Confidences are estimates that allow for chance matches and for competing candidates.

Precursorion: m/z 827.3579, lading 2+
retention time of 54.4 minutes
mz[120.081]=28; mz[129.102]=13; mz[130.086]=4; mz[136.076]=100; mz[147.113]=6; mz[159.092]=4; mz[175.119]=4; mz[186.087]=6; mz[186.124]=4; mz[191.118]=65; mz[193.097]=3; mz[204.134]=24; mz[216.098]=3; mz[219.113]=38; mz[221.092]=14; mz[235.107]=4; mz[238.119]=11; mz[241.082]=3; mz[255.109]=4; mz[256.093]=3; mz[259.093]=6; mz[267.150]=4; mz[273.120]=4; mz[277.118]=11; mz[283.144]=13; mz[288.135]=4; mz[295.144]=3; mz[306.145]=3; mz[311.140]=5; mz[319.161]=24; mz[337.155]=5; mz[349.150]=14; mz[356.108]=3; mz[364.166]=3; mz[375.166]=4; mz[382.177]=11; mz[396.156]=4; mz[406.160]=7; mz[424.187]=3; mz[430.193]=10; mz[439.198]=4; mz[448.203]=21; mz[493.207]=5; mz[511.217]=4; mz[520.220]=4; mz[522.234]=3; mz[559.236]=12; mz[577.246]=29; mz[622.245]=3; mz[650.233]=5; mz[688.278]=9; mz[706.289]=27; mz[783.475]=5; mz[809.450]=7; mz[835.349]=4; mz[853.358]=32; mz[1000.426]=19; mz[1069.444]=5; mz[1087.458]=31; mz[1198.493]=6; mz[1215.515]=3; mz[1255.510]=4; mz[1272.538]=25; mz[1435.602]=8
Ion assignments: imm(F) 120.081 | y1-H2O 129.102 | y1-NH3 130.086 | imm(Y) 136.076 | y1 147.113 | int(GQ) 186.087 | y2-H2O 186.124 | a2 191.118 | int(YG-CO) 193.097 | y2 204.134 | int(QS) 216.098 | b2 219.113 | int(YG) 221.092 | int(SF) 235.107 | int(EE-H2O) 241.082 | int(GQS-H2O) 255.109 | int(EE) 259.093 | int(FF-CO) 267.150 | int(GQS) 273.120 | int(FE) 277.118 | int(FY-CO) 283.144 | int(FF) 295.144 | int(FY) 311.140 | y3 319.161 | int(YGQ) 349.150 | b3-H2O 364.166 | b3 382.177 | int(FEE) 406.160 | int(FFE) 424.187 | y4-H2O 430.193 | b4 439.198 | y4 448.203 | int(SFFE) 511.217 | y5-H2O 559.236 | y5 577.246 | y6-H2O 688.278 | y6 706.289 | y7-H2O 835.349 | y7 853.358 | y8 1000.426 | y9-H2O 1069.444 | y9 1087.458 | y10-NH3 1198.493 | y10 1215.515 | y11-NH3 1255.510 | y11 1272.538 | y12 1435.602
Proposed sequence: AFYGQSFFEEEDGK, probability 99%
Monoisotopic mass: 1652.6995 Da | Precursor error: +1.1 ppm | Bonds covered: 12 of 13 | Residues the ladder does not order: A1-F2

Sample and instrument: Organism of origin: Homo sapiens. Experimental condition: clinical group: histologically normal; time: adult; material: monocytes; extract: basic reversed-phase peptide fractionation; method: basic reversed-phase fractionation, LTQ Orbitrap Elite; fraction: 08. Fragmentation mode: HCD.